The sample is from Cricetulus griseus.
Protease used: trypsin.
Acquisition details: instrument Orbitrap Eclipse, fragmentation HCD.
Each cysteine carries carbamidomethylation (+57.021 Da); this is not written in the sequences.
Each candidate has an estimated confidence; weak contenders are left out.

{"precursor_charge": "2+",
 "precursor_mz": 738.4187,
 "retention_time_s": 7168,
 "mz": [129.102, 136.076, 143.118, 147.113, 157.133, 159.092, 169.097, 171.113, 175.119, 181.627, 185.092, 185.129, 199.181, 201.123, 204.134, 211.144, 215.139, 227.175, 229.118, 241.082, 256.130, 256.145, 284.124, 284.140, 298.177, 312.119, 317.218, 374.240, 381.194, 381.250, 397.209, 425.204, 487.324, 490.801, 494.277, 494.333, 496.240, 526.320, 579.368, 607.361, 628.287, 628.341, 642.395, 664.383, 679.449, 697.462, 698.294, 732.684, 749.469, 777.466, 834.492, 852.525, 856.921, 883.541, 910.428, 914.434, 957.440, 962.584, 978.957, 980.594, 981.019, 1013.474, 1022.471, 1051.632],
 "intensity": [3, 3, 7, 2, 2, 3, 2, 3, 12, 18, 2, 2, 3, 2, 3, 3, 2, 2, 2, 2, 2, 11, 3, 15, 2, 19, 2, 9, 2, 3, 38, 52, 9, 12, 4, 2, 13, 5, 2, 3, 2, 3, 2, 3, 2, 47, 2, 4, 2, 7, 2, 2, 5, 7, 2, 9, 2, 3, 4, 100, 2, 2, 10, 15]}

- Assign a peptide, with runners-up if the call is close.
  #1 [Gln->pyro-Glu]-QEALAPWPIIGLGK	99%

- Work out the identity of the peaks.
  y1-18: 129.102
IG-28 internal: 143.118
y1: 147.113
AL-28 internal: 157.133
imm(W): 159.092
AP internal: 169.097
IG internal: 171.113
AL internal: 185.129
II-28 internal: 199.181
y2: 204.134
PI internal: 211.144
II internal: 227.175
b2: 241.082
PW-28 internal: 256.145
a3: 284.124
PW internal: 284.140
b3: 312.119
y3: 317.218
y4: 374.240
PWP internal: 381.194
PIIG internal: 381.250
a4: 397.209
b4: 425.204
y5: 487.324
y9^2: 490.801
PWPI internal: 494.277
PIIGL internal: 494.333
b5: 496.240
y10^2: 526.320
PWPII internal: 607.361
PWPIIG internal: 664.383
y7: 697.462
y8: 883.541
y9: 980.594
y10: 1051.632

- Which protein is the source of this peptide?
  Alpha-catulin (I79_007028, G3H9F7), residues 65 to 78 (shared; other genes: 1).

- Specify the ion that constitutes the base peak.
  m/z 980.594 is assigned as y9, that is, the last 9 residues (PWPIIGLGK), charge 1+.

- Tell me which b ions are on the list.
  b2, b3, b4 and b5.